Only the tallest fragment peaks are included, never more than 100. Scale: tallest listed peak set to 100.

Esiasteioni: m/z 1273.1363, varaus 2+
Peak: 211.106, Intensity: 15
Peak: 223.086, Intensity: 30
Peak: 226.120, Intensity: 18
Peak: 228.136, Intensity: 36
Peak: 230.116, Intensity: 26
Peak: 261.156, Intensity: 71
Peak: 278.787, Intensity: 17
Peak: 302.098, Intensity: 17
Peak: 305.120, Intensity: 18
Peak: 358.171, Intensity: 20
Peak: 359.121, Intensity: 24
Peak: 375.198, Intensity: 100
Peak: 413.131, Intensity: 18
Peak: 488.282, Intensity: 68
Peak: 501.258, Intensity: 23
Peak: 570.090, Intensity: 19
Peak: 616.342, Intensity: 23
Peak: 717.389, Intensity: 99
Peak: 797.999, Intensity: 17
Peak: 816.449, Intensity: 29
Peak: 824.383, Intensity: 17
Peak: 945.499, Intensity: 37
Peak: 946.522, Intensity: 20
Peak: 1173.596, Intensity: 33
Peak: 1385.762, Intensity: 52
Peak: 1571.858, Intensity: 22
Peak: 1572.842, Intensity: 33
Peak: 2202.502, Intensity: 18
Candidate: VQDDASTEEGKIVEVEVTQLNNK (0.90)
Monoisotopic mass: 2544.2555 Da
Bonds covered: 9 of 22
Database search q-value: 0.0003
From protein: Uncharacterized protein (SMACR_01282, A0A8S8ZXI4)
Protein's organism: Sordaria macrospora
Measured neutral mass: 2544.258 Da
Residues whose order the peaks leave open: V1-Q2, D3-K11, I12-V15, N22-K23
Peak labels: 211.106: b(2)-17 | 228.136: b(2) | 261.156: y(2) | 302.098: internal DDA | 358.171: y(3)-17 | 359.121: internal QDD | 375.198: y(3) | 488.282: y(4) | 616.342: y(5) | 717.389: y(6) | 816.449: y(7) | 945.499: y(8) | 1385.762: y(12)

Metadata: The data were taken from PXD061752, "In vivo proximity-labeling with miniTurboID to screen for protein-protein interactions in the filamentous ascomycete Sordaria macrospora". The sample is from Sordaria macrospora. Conditions of this sample: material: mycelium, biotin affinity-enriched proteins; medium: Biomalt maize medium. The peptides come from proteins digested with trypsin. Acquired on Q Exactive HF. The software merged each recognised isotope cluster into one peak at charge 1.